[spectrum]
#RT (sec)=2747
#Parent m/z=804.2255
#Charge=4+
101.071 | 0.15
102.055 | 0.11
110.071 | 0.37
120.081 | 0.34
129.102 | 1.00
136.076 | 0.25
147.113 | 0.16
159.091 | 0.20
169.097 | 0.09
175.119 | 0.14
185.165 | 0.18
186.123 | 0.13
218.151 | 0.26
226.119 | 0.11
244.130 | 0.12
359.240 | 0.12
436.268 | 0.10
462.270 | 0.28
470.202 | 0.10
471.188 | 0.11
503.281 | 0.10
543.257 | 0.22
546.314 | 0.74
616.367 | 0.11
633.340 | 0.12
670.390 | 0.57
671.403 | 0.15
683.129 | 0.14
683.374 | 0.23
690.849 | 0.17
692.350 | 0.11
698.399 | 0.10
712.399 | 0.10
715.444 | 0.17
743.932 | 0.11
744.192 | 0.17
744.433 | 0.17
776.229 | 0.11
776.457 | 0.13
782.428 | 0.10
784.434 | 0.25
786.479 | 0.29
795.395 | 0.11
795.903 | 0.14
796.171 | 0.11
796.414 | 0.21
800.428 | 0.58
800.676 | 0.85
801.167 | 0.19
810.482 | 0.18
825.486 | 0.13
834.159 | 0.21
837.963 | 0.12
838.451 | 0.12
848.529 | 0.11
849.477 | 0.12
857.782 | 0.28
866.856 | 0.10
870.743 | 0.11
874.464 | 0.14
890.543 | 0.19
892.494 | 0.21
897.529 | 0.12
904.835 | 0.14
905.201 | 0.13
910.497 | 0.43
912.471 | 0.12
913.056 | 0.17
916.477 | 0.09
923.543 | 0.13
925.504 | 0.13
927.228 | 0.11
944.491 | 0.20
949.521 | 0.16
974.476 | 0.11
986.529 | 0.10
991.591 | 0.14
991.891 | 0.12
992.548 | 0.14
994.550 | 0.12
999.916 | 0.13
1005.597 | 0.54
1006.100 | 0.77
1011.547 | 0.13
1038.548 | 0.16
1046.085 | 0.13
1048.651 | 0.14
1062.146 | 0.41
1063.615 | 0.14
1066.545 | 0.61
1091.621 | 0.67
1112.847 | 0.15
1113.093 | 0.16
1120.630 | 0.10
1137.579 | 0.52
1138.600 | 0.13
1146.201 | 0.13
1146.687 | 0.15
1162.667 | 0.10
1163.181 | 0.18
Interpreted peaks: 147.11 [y1]; 218.15 [y2]; 503.28 [y5]; 616.37 [y6]; 715.44 [y7]; 786.48 [y8]; 923.54 [y9]; 462.27 [y9 2+]; 994.55 [y10]; 1091.62 [y11]; 546.31 [y11 2+]; 1162.67 [y22 2+]; 991.59 [y28 3+]; 743.93 [y28 4+]; 436.27 [b4]; 890.54 [b8]; 848.53 [b15 2+]; 913.06 [b16 2+]; 1005.60 [b18 2+]; 1062.15 [b19 2+]; 1146.20 [b21 2+]; 866.86 [b24 3+]; 129.10 [y1-H2O]; 698.40 [y7-NH3]; 101.07 [imm Q]; 102.06 [imm E]; 110.07 [imm H]; 1006.10 [b18 2+ iso1]
ID: LKGHLDLIPVVRQLLEQGIPAHAVIVGEAK
Conf.: 0.99
Chemical formula: C147H249N41O39; Precursor mass error: -1.0 ppm; Matched intensity: 36%; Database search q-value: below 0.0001; Protein: Glycosyl transferase group 1 (Amuc_0442, B2UNG8); Taxon: Akkermansia muciniphila

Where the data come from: Species: Akkermansia muciniphila ATCC BAA-835. Conditions of this sample: strain: MucT (ATCC BAA-835); material: cells; medium: basal medium; treatment: vehicle control; time: 12 h. The enzyme used for digestion was trypsin. Note that the data were acquired on Orbitrap Exploris 480 with HCD fragmentation.